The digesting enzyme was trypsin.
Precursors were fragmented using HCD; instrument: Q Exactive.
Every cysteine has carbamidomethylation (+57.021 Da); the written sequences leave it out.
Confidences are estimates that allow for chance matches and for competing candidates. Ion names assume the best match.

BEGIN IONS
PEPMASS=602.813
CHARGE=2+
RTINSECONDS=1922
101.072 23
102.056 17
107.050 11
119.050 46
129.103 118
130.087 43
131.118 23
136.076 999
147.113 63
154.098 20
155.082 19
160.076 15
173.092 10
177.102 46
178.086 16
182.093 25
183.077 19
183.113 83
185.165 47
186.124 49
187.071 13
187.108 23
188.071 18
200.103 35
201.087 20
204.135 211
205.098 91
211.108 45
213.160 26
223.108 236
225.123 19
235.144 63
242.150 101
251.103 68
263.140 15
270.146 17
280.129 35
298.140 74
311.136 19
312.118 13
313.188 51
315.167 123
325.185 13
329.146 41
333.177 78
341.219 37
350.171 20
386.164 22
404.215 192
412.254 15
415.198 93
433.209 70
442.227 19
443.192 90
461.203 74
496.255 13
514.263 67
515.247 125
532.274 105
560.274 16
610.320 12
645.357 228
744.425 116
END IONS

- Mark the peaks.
  101.072 -> immonium Q, 102.056 -> immonium E, 129.103 -> y1-H2O, 130.087 -> y1-NH3, 136.076 -> immonium Y, 147.113 -> y1, 173.092 -> int(AE-CO), 183.077 -> int(AE-H2O), 183.113 -> a2, 185.165 -> int(VI-CO), 186.124 -> y2-H2O, 187.071 -> int(EG), 187.108 -> y2-NH3, 200.103 -> int(QA), 201.087 -> int(AE), 204.135 -> y2, 211.108 -> b2, 213.160 -> int(VI), 223.108 -> int(SY-CO), 235.144 -> int(YV-CO), 242.150 -> int(IQ), 251.103 -> int(SY), 263.140 -> int(YV), 270.146 -> a3, 280.129 -> b3-H2O, 298.140 -> b3, 311.136 -> int(QAE-H2O), 313.188 -> int(IQA), 315.167 -> y3-H2O, 329.146 -> int(QAE), 333.177 -> y3, 341.219 -> int(VIQ), 350.171 -> int(VSY), 386.164 -> int(QAEG), 404.215 -> y4, 412.254 -> int(VIQA), 433.209 -> a4, 442.227 -> int(IQAE), 443.192 -> b4-H2O, 461.203 -> b4, 514.263 -> y5-H2O, 515.247 -> y5-NH3, 532.274 -> y5, 560.274 -> b5, 645.357 -> y6, 744.425 -> y7

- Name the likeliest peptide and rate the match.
  (-17.03)-QVSYVIQAEGK (99%)

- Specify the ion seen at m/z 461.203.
  The m/z 461.203 peak is b4, meaning the first 4 residues (QVSY), charge 1+.

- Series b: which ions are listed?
  b2, b3, b4 and b5.